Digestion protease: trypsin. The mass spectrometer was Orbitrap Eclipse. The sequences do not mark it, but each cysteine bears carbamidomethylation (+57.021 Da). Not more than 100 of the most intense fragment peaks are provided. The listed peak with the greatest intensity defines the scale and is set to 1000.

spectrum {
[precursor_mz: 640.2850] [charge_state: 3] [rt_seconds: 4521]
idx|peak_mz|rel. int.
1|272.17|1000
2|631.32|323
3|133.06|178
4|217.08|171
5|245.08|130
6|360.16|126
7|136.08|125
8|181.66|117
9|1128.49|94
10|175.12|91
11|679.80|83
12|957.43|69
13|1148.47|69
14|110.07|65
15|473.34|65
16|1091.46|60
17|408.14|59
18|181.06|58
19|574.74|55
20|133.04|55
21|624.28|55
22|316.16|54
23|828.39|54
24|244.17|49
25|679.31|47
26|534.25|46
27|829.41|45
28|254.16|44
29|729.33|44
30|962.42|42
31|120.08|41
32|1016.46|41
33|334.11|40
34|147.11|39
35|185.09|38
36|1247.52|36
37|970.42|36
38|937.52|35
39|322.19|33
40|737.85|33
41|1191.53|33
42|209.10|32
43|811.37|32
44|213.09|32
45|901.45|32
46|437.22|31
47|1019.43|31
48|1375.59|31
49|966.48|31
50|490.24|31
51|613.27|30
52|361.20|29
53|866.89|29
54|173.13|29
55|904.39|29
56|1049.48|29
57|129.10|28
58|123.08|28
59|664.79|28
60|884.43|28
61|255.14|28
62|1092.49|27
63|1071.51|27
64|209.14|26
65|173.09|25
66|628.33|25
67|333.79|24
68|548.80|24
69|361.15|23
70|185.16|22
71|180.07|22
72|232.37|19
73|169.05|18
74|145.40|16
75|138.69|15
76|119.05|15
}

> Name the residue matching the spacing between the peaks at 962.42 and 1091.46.
The gap is 129.04, which matches glutamate (E), residue mass 129.04.

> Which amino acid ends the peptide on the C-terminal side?
The residue is arginine (R).

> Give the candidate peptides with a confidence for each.
#1 DEYLAHVEGGGCPFDPR: confident

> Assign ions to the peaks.
| m/z | ion |
|---|---|
| 110.07 | immonium H |
| 120.08 | immonium F |
| 133.04 | immonium C(cam) |
| 136.08 | immonium Y |
| 175.12 | y1 |
| 185.09 | internal-DP-CO |
| 209.10 | internal-AH |
| 213.09 | internal-DP |
| 217.08 | a2 |
| 245.08 | b2 |
| 254.16 | y2-H2O |
| 255.14 | y2-NH3 |
| 272.17 | y2 |
| 316.16 | y5++ |
| 322.19 | internal-LAH |
| 360.16 | internal-PFD |
| 408.14 | b3 |
| 437.22 | internal-AHVE |
| 631.32 | y5 |
| 729.33 | b6 |
| 828.39 | b7 |
| 957.43 | b8 |
| 962.42 | y9 |
| 1091.46 | y10 |
| 1128.49 | b11 |

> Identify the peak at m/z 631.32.
Ion y5 is the peak at m/z 631.32: the last 5 residues (PFDPR), charge 1+.